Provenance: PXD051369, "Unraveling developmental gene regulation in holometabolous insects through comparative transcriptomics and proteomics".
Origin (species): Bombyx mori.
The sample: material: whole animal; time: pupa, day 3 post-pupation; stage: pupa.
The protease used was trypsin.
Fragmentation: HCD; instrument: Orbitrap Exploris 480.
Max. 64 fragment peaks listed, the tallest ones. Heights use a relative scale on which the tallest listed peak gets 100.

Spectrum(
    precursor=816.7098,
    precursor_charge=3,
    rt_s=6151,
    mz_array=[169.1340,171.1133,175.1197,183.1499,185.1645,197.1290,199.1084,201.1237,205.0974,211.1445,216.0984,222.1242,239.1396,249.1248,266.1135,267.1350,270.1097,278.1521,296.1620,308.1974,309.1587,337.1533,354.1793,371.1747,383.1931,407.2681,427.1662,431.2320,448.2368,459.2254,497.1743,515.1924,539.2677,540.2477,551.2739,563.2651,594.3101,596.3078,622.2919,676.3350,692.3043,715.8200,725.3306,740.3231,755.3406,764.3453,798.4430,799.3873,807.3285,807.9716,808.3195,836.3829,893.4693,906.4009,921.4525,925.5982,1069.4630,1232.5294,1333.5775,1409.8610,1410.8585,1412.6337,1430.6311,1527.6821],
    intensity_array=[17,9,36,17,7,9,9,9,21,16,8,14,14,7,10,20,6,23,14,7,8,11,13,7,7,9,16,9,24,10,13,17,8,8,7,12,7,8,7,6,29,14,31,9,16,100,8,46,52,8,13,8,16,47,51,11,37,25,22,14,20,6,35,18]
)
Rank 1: EGPAC(+57.02)PLPVPPTYYVDEDC(+57.02)LR
ID confidence: 99%
Modified residues: carbamidomethylation on C5 and carbamidomethylation on C19; Elemental formula: C108H162N26O35S2; Precursor mass error: -2.5 ppm; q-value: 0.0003; Protein match: Carboxylic ester hydrolase (100141431, A0A8R2HM18); Protein positions: 36-56; Protein's organism: Bombyx mori; Order taken from the database: E1-C5, P6-L7, P8-V9, C19-L20
Peak assignments: 169.13 int. PV-CO, 171.11 int. PT-CO, 175.12 y1, 183.15 int. PL-CO, 197.13 int. PV, 199.11 int. PT, 211.14 int. PL, 266.11 b3-H2O, 278.15 int. PPT-H2O, 296.16 int. PPT, 308.20 int. PLP, 337.15 b4-H2O, 371.17 int. C(+57.02)PL, 407.27 int. PLPV, 448.24 y3, 459.23 int. PPTY, 515.19 b5, 539.27 int. PAC(+57.02)PL, 563.27 y4, 622.29 int. PPTYY, 692.30 y5, 715.82 y11 2+, 725.33 b7, 755.34 y12-H2O 2+, 764.35 y12 2+, 807.33 y6, 906.40 y7, 921.45 b9, 1069.46 y8, 1232.53 y9, 1333.58 y10, 1430.63 y11, 1527.68 y12